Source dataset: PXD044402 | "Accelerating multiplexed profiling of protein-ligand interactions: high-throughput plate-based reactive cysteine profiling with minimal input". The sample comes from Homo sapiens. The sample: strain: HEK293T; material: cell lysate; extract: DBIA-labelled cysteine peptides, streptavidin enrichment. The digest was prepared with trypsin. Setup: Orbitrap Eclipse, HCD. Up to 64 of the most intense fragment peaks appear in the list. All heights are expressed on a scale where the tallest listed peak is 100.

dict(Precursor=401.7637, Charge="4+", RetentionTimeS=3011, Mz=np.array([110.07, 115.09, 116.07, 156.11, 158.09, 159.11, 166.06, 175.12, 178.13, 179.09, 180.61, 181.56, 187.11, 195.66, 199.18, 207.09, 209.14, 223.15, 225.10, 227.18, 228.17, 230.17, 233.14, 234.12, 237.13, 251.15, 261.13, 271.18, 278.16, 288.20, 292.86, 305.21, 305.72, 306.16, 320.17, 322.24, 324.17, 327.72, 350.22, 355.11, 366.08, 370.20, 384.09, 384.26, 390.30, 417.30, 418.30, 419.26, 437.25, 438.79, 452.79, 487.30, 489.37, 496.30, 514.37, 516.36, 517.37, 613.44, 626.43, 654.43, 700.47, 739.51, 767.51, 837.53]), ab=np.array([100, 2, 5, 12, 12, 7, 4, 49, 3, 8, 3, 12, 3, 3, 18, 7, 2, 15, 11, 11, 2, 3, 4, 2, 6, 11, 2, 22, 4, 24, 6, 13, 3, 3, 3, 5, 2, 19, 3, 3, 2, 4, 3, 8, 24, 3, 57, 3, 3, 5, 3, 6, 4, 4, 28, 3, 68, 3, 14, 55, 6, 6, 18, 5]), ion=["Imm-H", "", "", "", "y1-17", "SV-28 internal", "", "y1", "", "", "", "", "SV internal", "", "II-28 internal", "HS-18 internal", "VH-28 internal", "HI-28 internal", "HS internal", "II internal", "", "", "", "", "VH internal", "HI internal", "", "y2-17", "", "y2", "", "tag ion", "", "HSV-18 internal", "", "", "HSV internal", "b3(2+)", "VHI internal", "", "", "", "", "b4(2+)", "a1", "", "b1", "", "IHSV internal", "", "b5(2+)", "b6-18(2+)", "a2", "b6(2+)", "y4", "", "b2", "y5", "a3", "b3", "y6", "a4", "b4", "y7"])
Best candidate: (tmtpro)-IVHIHSVIILR (0.99)
PTMs: a TMTpro tag on the N-terminus | Elemental formula: C69[13C]7H131N19[15N]2O16 | Calculated mass: 1603.0258 Da | Mass error: -0.1 ppm | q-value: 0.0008 | Taxon: Homo sapiens | Residues the ladder does not order: none